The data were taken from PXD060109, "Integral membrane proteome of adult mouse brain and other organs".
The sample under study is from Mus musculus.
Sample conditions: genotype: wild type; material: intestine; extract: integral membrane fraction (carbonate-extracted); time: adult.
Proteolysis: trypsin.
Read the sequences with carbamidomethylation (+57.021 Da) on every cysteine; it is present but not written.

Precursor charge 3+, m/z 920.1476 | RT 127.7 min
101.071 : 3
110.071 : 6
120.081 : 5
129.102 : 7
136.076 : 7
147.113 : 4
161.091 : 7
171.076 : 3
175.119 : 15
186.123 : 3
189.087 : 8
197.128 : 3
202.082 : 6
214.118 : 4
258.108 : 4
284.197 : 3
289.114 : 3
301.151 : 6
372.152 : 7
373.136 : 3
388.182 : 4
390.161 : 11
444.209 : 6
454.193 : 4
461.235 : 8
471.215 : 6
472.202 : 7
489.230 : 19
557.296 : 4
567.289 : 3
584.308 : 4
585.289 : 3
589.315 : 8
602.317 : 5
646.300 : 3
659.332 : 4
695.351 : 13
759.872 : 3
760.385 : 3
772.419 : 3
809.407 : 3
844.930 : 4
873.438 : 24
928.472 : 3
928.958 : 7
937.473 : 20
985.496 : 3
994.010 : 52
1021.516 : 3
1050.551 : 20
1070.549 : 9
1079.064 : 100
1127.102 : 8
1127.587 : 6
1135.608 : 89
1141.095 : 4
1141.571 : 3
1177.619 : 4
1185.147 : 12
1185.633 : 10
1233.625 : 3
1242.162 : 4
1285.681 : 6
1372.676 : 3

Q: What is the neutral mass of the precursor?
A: 2757.421 Da. Working: subtract the proton mass 1.00728 from the m/z, then multiply by 3.

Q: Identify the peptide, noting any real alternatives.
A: TSSNVLGIIQGAVEPDRYVIYGNHR, 99%

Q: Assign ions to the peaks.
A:
101.071 → Imm-Q
110.071 → Imm-H
136.076 → Imm-Y
161.091 → a2
171.076 → b2-H2O
175.119 → y1
186.123 → internal NV-CO
189.087 → b2
202.082 → internal SN
214.118 → internal NV
258.108 → b3-H2O
284.197 → internal LGI
289.114 → internal SSN
301.151 → internal SNV
372.152 → b4-H2O
373.136 → b4-NH3
388.182 → internal SSNV
390.161 → b4
461.235 → a5
471.215 → b5-H2O
472.202 → b5-NH3
489.230 → b5
584.308 → b6-H2O
585.289 → b6-NH3
589.315 → y9(2+)
602.317 → b6
646.300 → y5
659.332 → b7
695.351 → y11(2+)
759.872 → y12(2+)
772.419 → b8
809.407 → y13(2+)
844.930 → y14(2+)
873.438 → y15(2+)
928.472 → y16-H2O(2+)
928.958 → y16-NH3(2+)
937.473 → y16(2+)
985.496 → y17-NH3(2+)
994.010 → y17(2+)
1021.516 → y8
1050.551 → y18(2+)
1070.549 → y19-NH3(2+)
1079.064 → y19(2+)
1127.102 → y20-NH3(2+)
1135.608 → y20(2+)
1177.619 → y9
1185.147 → y21(2+)
1242.162 → y22(2+)
1285.681 → y23(2+)
1372.676 → y11-NH3